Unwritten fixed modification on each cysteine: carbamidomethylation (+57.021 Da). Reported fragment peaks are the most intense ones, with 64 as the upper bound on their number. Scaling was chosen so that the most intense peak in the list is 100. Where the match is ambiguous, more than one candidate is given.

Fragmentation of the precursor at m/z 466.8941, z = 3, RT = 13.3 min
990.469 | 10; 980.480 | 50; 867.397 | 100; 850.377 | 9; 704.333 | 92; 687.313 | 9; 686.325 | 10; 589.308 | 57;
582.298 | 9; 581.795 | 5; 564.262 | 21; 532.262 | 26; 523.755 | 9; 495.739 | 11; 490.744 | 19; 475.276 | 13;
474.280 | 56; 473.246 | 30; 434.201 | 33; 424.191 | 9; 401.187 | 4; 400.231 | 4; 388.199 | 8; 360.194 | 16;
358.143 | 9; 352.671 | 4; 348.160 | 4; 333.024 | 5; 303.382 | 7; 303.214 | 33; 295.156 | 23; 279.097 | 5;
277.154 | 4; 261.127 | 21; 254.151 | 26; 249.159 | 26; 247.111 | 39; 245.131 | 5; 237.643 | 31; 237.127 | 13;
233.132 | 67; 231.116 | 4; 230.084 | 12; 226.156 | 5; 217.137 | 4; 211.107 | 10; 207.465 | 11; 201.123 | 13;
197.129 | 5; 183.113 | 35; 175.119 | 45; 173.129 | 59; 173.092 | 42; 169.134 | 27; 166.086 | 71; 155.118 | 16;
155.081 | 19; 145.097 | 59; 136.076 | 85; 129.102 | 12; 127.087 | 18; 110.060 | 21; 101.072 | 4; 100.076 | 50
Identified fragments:
mz,ion
867.40,y7
704.33,y6
136.08,immonium Y
233.13,internal-M(+15.99)L-CO
145.10,a2
173.13,internal-TV-CO
589.31,y5
474.28,y4
980.48,y8
175.12,y1
173.09,b2
247.11,internal-VM(+15.99)
183.11,internal-TV-H2O
434.20,y7^2+
303.21,y2
237.64,y4^2+
254.15,b3-H2O
249.16,internal-LY-CO
532.26,y9-CH4SO^2+
295.16,y5^2+
564.26,y9^2+
261.13,internal-M(+15.99)L
155.08,b2-H2O
490.74,y8^2+
360.19,internal-VM(+15.99)L
201.12,internal-TV
686.33,y6-H2O
424.19,internal-M(+15.99)LY
850.38,y7-NH3
687.31,y6-NH3
279.10,internal-YD
348.16,internal-TVM(+15.99)
277.15,internal-LY
352.67,y6^2+
400.23,y3-NH3
401.19,b4-H2O
Proposed peptide: ATVM(+15.99)LYDDGNKR, 0.99
Mods: oxidation on M4
Error: -0.3 ppm
Share of listed intensity explained: 74%
Bond coverage: 9 of 11
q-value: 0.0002
From protein: Vasodilator-stimulated phosphoprotein (VASP, P50552)
Observed mass: 1397.660 Da
Order not fixed by the main ion series: A1-T2, G9-N10

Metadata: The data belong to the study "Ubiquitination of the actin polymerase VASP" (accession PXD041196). Biological source: Homo sapiens. The sample: strain: HEK293; material: immunoprecipitated Myc-VASP gel band; genotype: overexpression of Myc-tagged human VASP; treatment: MG-132; dose: 10 µM; time: 1 h; extract: Myc immunoprecipitation. The protein sample was treated with trypsin for digestion. Instrument: Q Exactive HF, HCD.